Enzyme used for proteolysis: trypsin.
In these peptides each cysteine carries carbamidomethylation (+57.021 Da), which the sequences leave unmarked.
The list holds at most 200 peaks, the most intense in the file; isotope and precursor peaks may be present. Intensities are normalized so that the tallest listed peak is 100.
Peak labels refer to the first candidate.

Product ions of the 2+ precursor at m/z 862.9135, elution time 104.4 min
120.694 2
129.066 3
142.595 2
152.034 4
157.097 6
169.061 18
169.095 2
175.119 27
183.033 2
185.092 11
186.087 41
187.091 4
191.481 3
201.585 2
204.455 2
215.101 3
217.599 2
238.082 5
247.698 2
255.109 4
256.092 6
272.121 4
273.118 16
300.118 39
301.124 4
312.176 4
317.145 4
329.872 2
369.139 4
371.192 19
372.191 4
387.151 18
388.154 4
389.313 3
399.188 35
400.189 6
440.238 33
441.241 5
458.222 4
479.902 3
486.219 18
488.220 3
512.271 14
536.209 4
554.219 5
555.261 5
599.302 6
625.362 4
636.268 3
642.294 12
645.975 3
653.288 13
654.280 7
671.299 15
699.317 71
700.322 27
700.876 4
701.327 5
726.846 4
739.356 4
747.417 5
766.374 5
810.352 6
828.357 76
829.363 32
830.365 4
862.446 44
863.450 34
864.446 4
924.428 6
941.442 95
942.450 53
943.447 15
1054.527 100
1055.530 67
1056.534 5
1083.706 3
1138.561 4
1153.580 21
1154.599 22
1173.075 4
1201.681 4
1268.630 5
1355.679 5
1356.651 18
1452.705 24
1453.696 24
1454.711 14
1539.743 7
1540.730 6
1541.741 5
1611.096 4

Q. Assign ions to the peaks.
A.
y1 +R: 175.119
y2 +H: 312.176
y3 +Q: 440.238
y4 +D: 555.261
y5 +S: 642.294
y6 +G: 699.317
y7 +E: 828.357
y8 +L: 941.442
y9 +I: 1054.527
y10 +V: 1153.580
y11 +D: 1268.630
y13 +PS: 1452.705
y14 +S: 1539.743
b2 +GQ: 186.087
b3 +S: 273.118
b7: 671.299
y7-H2O: 810.352
b2-NH3: 169.061
b3-H2O: 255.109
b3-NH3: 256.092
b6-H2O: 554.219
b7-H2O: 653.288
b7-NH3: 654.280
b8-H2O: 766.374
int(SP-CO): 157.097
int(SP): 185.092
int(DV): 215.101
int(PSD): 300.118
int(SPSD): 387.151
int(PSDV): 399.188
int(PSDVI): 512.271
b2 iso1: 187.091
int(PSD) iso1: 301.124
int(SPSD) iso1: 388.154
int(PSDV) iso1: 400.189
y3 iso1: 441.241
y6 iso1: 700.322
y6 iso2: 701.327
y7 iso1: 829.363
y7 iso2: 830.365
y8 iso1: 942.450
y8 iso2: 943.447
y9 iso1: 1055.530
y9 iso2: 1056.534
y13 iso1: 1453.696
y13 iso2: 1454.711

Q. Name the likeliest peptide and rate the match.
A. GQSPSDVILEGSDQHR
Estimated confidence: secure

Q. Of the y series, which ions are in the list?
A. y1, y2, y3, y4, y5, y6, y7, y8, y9, y10, y11, y13 and y14.

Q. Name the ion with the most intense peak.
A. For m/z 1054.527, the assignment is y9: the last 9 residues (ILEGSDQHR), charge 1+.

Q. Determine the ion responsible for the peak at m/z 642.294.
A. Peak at m/z 642.294, assigned y5: the last 5 residues (SDQHR), charge 1+.